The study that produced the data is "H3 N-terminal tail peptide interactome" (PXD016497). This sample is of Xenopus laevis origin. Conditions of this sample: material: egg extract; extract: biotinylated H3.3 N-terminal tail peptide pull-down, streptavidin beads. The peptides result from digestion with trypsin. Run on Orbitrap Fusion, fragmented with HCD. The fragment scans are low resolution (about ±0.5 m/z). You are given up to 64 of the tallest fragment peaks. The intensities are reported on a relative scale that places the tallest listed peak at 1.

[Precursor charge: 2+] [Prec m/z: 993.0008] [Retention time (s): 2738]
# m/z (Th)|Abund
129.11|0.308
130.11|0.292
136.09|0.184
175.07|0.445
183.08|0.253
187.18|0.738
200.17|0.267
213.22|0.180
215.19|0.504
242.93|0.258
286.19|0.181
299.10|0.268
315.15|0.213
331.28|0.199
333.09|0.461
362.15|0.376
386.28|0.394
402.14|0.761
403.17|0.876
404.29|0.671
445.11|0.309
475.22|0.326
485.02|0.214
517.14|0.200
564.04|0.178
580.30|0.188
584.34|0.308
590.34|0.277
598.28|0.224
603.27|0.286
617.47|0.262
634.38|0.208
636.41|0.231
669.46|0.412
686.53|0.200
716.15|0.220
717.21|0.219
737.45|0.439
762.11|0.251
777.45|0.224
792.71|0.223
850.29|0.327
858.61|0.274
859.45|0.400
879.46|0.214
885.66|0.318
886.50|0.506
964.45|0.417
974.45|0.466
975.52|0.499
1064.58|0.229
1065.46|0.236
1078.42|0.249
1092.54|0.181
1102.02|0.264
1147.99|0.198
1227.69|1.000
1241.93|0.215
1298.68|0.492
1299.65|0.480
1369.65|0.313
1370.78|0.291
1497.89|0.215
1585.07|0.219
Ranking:
1. TIADSQAAYQQAFDISKK [0.99]
Molecular formula: C87H137N23O30; Explained intensity: 34%; Protein: Tyrosine 3-monooxygenase/tryptophan 5-monooxygenase activation protein theta S homeolog (ywhaq.S, Q7ZXH6); Protein's organism: Xenopus laevis; Precursor neutral mass: 1983.987 Da
Peak labels: 362.15 y(3), 475.22 y(4), 590.34 y(5), 737.45 y(6), 1064.58 y(9), 1227.69 y(10), 1298.68 y(11), 1369.65 y(12), 1497.89 y(13), 850.29 y(15)^2, 215.19 b(2), 286.19 b(3), 129.11 y(1)-18, 598.28 b(6)-18, 669.46 b(7)-18, 187.18 a(2), 136.09 imm. Y, 1299.65 y(11)+i, 1370.78 y(12)+i